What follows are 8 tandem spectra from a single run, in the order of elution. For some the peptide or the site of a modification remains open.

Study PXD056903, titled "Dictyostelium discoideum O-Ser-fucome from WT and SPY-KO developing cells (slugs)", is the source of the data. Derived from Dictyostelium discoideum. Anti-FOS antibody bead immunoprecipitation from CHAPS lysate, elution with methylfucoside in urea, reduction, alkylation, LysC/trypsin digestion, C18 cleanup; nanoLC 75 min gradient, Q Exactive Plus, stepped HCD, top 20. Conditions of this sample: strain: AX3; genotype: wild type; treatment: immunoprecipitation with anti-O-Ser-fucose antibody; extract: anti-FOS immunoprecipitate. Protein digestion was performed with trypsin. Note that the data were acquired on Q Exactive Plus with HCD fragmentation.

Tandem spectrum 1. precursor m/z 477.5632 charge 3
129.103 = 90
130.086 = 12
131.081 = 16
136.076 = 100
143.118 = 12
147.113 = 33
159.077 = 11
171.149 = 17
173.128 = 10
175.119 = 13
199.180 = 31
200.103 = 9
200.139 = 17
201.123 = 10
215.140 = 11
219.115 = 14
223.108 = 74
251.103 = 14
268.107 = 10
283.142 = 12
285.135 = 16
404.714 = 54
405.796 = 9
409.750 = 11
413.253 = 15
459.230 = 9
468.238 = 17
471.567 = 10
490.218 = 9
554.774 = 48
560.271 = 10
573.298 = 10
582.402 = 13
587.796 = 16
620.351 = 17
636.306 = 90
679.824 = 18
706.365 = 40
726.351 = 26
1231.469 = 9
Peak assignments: 147.113 -> y1, 554.774 -> y9(2+), 636.306 -> y10(2+), 679.824 -> y11(2+), 159.077 -> b2, 129.103 -> y1-H2O, 130.086 -> y1-NH3, 131.081 -> a2, 136.076 -> imm. Y
Proposed peptides:
- ASYSEANRFQEK with an M+1 precursor, good, 90%
Formula: C61H92N18O22
Bonds covered: 4 of 11
Order not fixed by the main ion series: S4-E11

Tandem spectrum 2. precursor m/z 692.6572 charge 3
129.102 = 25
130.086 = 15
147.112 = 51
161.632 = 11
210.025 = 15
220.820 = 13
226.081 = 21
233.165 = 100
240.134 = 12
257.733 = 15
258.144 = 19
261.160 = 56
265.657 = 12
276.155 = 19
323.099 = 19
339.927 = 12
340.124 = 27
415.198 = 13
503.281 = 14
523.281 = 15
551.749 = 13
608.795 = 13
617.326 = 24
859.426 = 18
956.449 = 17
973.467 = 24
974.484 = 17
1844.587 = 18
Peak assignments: 147.112 -> y1, 276.155 -> y2, 503.281 -> y4, 617.326 -> y5, 859.426 -> y7, 973.467 -> y8, 261.160 -> b2, 129.102 -> y1-H2O, 130.086 -> y1-NH3, 258.144 -> y2-H2O, 956.449 -> y8-NH3, 233.165 -> a2
Proposed peptides:
- FLENNQNNQNNQNNIEK with an M+1 precursor, good, 90%
Formula: C84H131N29O33
Bonds covered: 7 of 16
Order not fixed by the main ion series: F1-L2, E3-Q9, N11-Q12, N14-I15

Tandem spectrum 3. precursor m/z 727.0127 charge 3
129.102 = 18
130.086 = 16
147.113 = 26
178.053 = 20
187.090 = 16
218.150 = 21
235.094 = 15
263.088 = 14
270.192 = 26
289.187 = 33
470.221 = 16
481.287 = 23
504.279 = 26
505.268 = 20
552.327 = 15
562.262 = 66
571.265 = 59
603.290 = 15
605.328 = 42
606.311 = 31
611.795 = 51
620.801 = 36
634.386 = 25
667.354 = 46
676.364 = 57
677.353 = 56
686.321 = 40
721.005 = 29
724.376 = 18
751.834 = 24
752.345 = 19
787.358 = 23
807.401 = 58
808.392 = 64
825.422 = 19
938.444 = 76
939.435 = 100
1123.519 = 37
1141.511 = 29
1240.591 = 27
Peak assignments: 147.113 -> y1, 218.150 -> y2, 289.187 -> y3, 504.279 -> y5, 605.328 -> y6, 676.364 -> y7, 807.401 -> y8, 938.444 -> y9, 270.192 -> b2, 481.287 -> b4, 552.327 -> b5, 667.354 -> b6, 724.376 -> b7, 825.422 -> b8, 571.265 -> b11(2+), 1240.591 -> b12, 620.801 -> b12(2+), 686.321 -> b13(2+), 751.834 -> b14(2+), 787.358 -> b15(2+), 129.102 -> y1-H2O, 130.086 -> y1-NH3, 808.392 -> b8-NH3, 1123.519 -> b11-H2O, 562.262 -> b11-H2O(2+), 611.795 -> b12-H2O(2+), 721.005 -> parent-NH3(3+), 235.094 -> internal MM-CO, 263.088 -> internal MM
Proposed peptides:
- RLPNADGTDNSVMMATSQAAK with an M+1 precursor, good, 90%
Formula: C87H148N28O33S2
Bonds covered: 15 of 20
Order not fixed by the main ion series: R1-L2, P3-N4, D9-S11, S17-Q18

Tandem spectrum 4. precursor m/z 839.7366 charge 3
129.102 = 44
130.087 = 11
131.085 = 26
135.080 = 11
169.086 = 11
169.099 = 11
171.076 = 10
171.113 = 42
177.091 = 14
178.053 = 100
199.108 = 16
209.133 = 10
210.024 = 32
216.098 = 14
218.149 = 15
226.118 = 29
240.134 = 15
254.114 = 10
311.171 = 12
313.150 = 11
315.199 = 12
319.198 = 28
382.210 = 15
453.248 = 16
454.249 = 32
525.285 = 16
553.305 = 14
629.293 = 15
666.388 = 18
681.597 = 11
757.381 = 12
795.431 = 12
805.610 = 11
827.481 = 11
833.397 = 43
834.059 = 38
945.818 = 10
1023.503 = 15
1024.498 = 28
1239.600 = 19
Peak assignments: 218.149 -> y2, 319.198 -> y3, 553.305 -> y5, 666.388 -> y6, 795.431 -> y7, 1023.503 -> y9, 1239.600 -> y11, 199.108 -> b2, 629.293 -> b6, 757.381 -> b7, 129.102 -> y1-H2O, 130.087 -> y1-NH3, 171.113 -> a2, 833.397 -> parent-NH3(3+), 313.150 -> internal PQS, 1024.498 -> y9 iso1
Proposed peptides:
- TPQSSQKPSSFTSENNELSFTAK with an M+2 precursor, good, 90%
Formula: C107H167N29O41
Bonds covered: 10 of 22
Order not fixed by the main ion series: T1-P2, Q3-Q6, P8-T12, S13-E14, S19-F20, A22-K23

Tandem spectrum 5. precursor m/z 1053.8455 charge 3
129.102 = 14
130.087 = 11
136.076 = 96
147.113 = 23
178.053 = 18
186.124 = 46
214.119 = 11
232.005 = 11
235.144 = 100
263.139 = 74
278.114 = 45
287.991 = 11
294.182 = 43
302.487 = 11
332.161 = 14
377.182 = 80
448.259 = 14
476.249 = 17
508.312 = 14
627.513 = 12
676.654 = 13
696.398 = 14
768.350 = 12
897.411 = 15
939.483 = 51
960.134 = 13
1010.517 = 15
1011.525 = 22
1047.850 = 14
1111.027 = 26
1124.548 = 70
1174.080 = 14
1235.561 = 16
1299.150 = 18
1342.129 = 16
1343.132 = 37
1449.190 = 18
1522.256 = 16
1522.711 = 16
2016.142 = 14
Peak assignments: 147.113 -> y1, 294.182 -> y2, 508.312 -> y4, 696.398 -> y6, 939.483 -> y9, 1010.517 -> y10, 1124.548 -> y11, 1342.129 -> y26(2+), 263.139 -> b2, 377.182 -> b3, 476.249 -> b4, 897.411 -> b17(2+), 129.102 -> y1-H2O, 130.087 -> y1-NH3, 235.144 -> a2, 448.259 -> a4, 186.124 -> internal NV-CO, 214.119 -> internal NV, 278.114 -> internal YN, 136.076 -> imm. Y, 1011.525 -> y10 iso1
Proposed peptides:
- VYNVSSYVSSHPGGDMILQNAGGESTTLFK with an M+1 precursor, good, 85%
Formula: C138H212N36O47S
Bonds covered: 11 of 29
Order not fixed by the main ion series: V1-Y2, S5-I17, L18-Q19, G22-E24, S25-T26, T27-L28

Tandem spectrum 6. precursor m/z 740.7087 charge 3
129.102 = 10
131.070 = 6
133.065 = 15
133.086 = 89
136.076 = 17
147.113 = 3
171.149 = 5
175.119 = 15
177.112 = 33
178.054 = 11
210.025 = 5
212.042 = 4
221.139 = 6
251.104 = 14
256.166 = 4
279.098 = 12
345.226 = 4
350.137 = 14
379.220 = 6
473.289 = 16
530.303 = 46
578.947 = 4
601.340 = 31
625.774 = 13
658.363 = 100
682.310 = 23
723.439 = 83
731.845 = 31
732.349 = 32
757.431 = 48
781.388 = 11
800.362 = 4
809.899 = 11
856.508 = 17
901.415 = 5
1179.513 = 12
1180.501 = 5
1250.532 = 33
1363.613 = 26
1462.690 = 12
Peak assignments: 175.119 -> y1, 345.226 -> y3, 473.289 -> y5, 530.303 -> y6, 601.340 -> y7, 658.363 -> y8, 757.431 -> y9, 379.220 -> y9(2+), 856.508 -> y10, 279.098 -> b2, 350.137 -> b3, 800.362 -> b7, 901.415 -> b8, 1179.513 -> b10, 1250.532 -> b11, 625.774 -> b11(2+), 1363.613 -> b12, 682.310 -> b12(2+), 1462.690 -> b13, 731.845 -> b13(2+), 781.388 -> b14(2+), 809.899 -> b15(2+), 251.104 -> a2, 256.166 -> internal VVG, 136.076 -> imm. Y, 732.349 -> b13(2+) iso1
Proposed peptides:
- DYAVVDHTYDAIVVGAGGAGLR with an M+1 precursor, firm, 99%
Formula: C98H151N27O32
Bonds covered: 14 of 21
Order not fixed by the main ion series: D1-Y2, V4-H7, Y9-D10, G18-A19, G20-L21

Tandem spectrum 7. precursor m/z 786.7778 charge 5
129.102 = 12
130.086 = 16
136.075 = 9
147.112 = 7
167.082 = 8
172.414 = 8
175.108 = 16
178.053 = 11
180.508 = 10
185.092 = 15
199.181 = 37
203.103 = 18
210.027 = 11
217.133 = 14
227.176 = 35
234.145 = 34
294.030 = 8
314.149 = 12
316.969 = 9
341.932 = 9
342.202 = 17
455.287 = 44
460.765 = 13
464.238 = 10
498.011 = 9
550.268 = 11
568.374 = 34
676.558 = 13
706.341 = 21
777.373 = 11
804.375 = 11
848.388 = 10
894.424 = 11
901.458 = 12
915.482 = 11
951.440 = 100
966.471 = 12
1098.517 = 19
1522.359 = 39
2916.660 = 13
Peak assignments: 147.112 -> y1, 234.145 -> y2, 464.238 -> y4, 706.341 -> y6, 894.424 -> y8, 951.440 -> y9, 1098.517 -> y10, 203.103 -> b2, 901.458 -> b10, 129.102 -> y1-H2O, 130.086 -> y1-NH3, 185.092 -> b2-H2O, 175.108 -> a2
Proposed peptides:
- TTPSLSSGGLFSTTSASPFSIPSSTSSSGLFGSTNQTESK with an M+2 precursor, tentative, 60%

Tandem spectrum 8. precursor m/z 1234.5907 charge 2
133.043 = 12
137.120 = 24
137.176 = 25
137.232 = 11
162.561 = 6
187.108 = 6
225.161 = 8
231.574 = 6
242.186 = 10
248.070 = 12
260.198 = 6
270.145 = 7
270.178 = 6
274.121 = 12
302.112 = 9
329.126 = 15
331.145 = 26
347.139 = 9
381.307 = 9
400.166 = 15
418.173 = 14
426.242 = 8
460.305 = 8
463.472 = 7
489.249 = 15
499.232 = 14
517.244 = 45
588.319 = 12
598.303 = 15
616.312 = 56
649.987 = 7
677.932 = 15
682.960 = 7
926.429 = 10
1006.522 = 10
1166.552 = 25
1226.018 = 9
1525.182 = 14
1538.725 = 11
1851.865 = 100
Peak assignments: 260.198 -> y2, 1006.522 -> y9, 1166.552 -> y10, 1538.725 -> y14, 1851.865 -> y17, 926.429 -> y17(2+), 187.108 -> b2, 347.139 -> b3, 517.244 -> b5, 616.312 -> b6, 242.186 -> y2-H2O, 329.126 -> b3-H2O, 499.232 -> b5-H2O, 598.303 -> b6-H2O, 489.249 -> a5, 588.319 -> a6, 248.070 -> internal SC[Carbamidomethyl], 274.121 -> internal C[Carbamidomethyl]L, 302.112 -> internal WD, 331.145 -> internal C[Carbamidomethyl]LG, 418.173 -> internal SC[Carbamidomethyl]LG, 133.043 -> imm. C(cam)
Proposed peptides:
- VSC[Carbamidomethyl]LGVPTDGMALC[Carbamidomethyl]TGSWDSLLK with an M+1 precursor, good, 90%
Formula: C105H171N27O35S3
Bonds covered: 8 of 22
Order not fixed by the main ion series: V1-S2, L4-G5, P7-D9, G10-L13, T15-L21, L22-K23